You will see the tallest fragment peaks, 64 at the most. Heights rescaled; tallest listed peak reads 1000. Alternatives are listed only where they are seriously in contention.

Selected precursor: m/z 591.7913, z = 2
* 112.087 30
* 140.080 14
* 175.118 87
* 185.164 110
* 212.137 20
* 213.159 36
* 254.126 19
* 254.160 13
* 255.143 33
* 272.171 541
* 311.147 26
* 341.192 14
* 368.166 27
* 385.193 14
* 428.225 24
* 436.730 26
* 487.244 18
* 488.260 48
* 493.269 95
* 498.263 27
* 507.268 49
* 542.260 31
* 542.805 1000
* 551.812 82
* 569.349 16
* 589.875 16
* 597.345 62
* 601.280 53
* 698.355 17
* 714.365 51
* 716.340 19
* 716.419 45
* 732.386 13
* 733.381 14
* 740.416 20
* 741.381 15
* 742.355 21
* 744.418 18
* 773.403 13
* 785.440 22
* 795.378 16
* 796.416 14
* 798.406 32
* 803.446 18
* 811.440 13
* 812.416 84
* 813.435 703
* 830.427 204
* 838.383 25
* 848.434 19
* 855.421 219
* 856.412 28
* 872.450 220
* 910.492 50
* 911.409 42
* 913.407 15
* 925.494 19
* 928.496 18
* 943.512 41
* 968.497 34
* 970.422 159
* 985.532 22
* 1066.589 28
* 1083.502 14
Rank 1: VLGGGGRFS(ph)PR
Estimated confidence: confident
Monoisotopic mass: 1181.5707 Da
Cleavages seen: 7 of 10
Measured neutral mass: 1181.568 Da
Order taken from the database: G4-R7
Labelled peaks: 112.087 = Imm-R-NH3, 175.118 = y1, 185.164 = a2, 213.159 = b2, 254.160 = y2-H2O, 255.143 = y2-NH3, 272.171 = y2, 341.192 = y3-H3PO4, 436.730 = y9-H3PO4++, 488.260 = y4-H3PO4, 493.269 = y10-H3PO4++, 542.260 = y10++, 542.805 = precursor-H3PO4++, 569.349 = a7, 597.345 = b7, 716.419 = a8, 744.418 = b8, 813.435 = b9-H3PO4, 872.450 = y9-H3PO4, 910.492 = b10-H3PO4, 911.409 = b9, 913.407 = y8, 970.422 = y9, 985.532 = y10-H3PO4, 1083.502 = y10

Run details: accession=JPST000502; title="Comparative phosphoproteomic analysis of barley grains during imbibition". The peptides result from digestion with trypsin. The measurements were made on TripleTOF 5600.